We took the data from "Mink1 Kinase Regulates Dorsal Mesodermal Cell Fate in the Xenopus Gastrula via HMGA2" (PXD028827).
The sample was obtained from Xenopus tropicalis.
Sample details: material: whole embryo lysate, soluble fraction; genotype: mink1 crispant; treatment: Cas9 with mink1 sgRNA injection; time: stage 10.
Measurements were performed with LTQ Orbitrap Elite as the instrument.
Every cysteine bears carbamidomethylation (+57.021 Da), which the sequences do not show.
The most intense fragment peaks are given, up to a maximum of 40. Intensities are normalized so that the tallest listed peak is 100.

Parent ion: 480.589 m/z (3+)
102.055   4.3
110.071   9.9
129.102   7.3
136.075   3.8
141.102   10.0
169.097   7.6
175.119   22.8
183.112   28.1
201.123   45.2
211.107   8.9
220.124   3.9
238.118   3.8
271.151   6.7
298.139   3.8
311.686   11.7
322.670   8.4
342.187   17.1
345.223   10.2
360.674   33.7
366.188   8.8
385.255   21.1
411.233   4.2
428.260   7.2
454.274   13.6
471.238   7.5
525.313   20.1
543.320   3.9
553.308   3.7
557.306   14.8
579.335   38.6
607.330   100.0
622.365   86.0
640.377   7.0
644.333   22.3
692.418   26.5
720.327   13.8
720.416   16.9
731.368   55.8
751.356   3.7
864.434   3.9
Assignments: 175.119 [y(1)]; 385.255 [y(3)]; 360.674 [y(6)^2]; 271.151 [b(2)]; 342.187 [b(3)]; 220.124 [b(4)^2]; 607.330 [b(6)]; 720.416 [b(7)]; 454.274 [y(4)-H3PO4]; 525.313 [y(5)-H3PO4]; 622.365 [y(6)-H3PO4]; 311.686 [y(6)-H3PO4^2]; 579.335 [a(6)]; 692.418 [a(7)]; 141.102 [int(AP-CO)]; 169.097 [int(AP)]
Hits:
1. NRAPPALPAS[Phospho]PLR, very strong, 99%
Modified residues: phosphorylation on S10 | Theoretical neutral mass: 1438.7446 Da | Share of listed intensity explained: 60% | Order taken from the database: N1-R2, P5-A6, P8-S10, P11-L12